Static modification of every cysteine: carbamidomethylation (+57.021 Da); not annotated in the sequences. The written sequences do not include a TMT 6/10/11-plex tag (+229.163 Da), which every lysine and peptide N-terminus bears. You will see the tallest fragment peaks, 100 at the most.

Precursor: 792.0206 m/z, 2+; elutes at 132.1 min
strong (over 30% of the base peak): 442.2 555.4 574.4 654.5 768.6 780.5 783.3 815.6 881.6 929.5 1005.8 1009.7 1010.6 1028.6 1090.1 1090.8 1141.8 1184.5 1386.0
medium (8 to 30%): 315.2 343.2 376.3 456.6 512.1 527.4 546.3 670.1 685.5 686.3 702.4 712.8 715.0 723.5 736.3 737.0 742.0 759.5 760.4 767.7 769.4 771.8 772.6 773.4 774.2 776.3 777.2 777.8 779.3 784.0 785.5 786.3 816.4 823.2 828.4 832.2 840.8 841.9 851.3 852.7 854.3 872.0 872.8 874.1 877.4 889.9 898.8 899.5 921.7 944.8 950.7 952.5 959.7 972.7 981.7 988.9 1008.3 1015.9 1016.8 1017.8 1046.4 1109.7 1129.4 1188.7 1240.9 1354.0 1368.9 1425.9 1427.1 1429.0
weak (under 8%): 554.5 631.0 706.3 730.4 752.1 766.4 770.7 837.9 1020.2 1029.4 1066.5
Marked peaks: 574.4 y3; 1009.7 b7; 1028.6 y7; 783.3 precursor-H2O(2+); 929.5 y6; 555.4 b3; 1141.8 y8; 442.2 b2; 881.6 b6; 768.6 b5; 815.6 y5; 1010.6 b7 M+1; 654.5 b4; 1240.9 y9; 343.2 b1; 685.5 y4-NH3; 981.7 a7; 816.4 y5 M+1; 376.3 y1; 527.4 a3; 769.4 b5 M+1; 702.4 y4; 315.2 a1
Candidate peptides:
1. LVIVNLQPTK, probability 0.99
Monoisotopic mass: 1582.0224 Da
Error: +2.7 ppm
Matched intensity: 45%
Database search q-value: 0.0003
Order taken from the database: P8-T9

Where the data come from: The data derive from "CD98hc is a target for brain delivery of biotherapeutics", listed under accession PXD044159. Biological source: Homo sapiens. Peptides were produced with trypsin as the protease. MS2 spectra: CID, acquired on Orbitrap Fusion. Fragment m/z values are accurate only to about 0.5.